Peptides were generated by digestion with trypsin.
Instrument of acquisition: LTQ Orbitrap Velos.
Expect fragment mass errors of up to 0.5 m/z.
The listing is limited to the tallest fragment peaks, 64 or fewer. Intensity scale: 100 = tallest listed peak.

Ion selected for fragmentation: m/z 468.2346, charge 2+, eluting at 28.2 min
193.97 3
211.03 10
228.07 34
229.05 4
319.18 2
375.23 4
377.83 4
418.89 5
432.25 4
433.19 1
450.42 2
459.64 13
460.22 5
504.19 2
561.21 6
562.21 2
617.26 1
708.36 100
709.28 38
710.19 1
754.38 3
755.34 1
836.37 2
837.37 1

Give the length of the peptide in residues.
7 amino acid residues.

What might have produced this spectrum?
VQFELHY - secure, 99%

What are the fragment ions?
y5+	708.36
y5+ iso1	709.28
b2+	228.07
b2-NH3+	211.03
y4+	561.21
y6++	418.89
b6++	377.83
b3+	375.23
y3+	432.25
b6+	754.38
b4+	504.19
y4+ iso1	562.21
y2+	319.18
b6+ iso1	755.34
y3+ iso1	433.19
b5+	617.26

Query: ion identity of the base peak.
The peak at m/z 708.36 is y5+: the last 5 residues (FELHY), charge 1+.

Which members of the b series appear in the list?
b2, b3, b4, b5 and b6.

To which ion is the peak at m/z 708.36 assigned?
The peak at m/z 708.36 belongs to y5+, i.e. the last 5 residues (FELHY), charge 1+.